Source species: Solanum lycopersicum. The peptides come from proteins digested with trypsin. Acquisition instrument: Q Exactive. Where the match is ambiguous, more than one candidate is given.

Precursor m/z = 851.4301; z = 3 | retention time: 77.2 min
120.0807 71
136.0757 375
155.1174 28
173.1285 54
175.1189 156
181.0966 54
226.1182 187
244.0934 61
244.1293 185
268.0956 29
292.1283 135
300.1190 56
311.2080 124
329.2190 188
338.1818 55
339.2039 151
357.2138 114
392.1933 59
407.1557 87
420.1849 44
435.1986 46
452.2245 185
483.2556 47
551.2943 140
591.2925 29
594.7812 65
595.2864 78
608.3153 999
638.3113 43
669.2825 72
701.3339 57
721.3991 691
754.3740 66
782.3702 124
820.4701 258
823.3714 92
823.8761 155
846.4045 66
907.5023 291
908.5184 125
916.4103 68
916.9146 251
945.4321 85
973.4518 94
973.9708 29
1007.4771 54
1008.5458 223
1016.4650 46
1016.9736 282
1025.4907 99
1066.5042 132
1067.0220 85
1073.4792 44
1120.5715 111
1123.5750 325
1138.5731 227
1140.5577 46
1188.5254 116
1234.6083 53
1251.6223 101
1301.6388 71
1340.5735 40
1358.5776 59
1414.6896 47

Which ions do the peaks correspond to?
175.1189 y1 +R, 338.1818 y2 +Y, 452.2245 y3 +N, 551.2943 y4 +V, 608.3153 y5 +G, 721.3991 y6 +L, 820.4701 y7 +V, 907.5023 y8 +S, 1008.5458 y9 +T, 1123.5750 y10 +D, 1251.6223 y11 +Q, 1414.6896 y12 +Y, 244.1293 b3 +VGS, 357.2138 b4 +I, 1025.4907 b12, 1138.5731 b13 +I, 1301.6388 b14 +Y, 435.1986 y3-17, 591.2925 y5-17, 1234.6083 y11-17, 226.1182 b3-18, 339.2039 b4-18, 638.3113 b7-18, 1007.4771 b12-18, 1120.5715 b13-18, 329.2190 a4, 244.0934 internal-QD, 292.1283 internal-YQ, 300.1190 internal-PDS, 407.1557 internal-YQD, 483.2556 internal-PTGGGI, 136.0757 imm(Y)

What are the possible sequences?
VGSIPDSPTGGGIYQDTSVLGVNYR - probable

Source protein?
Uncharacterized protein (LOC778302, A0A3Q7GAX3), residues 392 to 416 (shared; other genes: 1).

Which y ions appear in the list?
y1, y2, y3, y4, y5, y6, y7, y8, y9, y10, y11 and y12.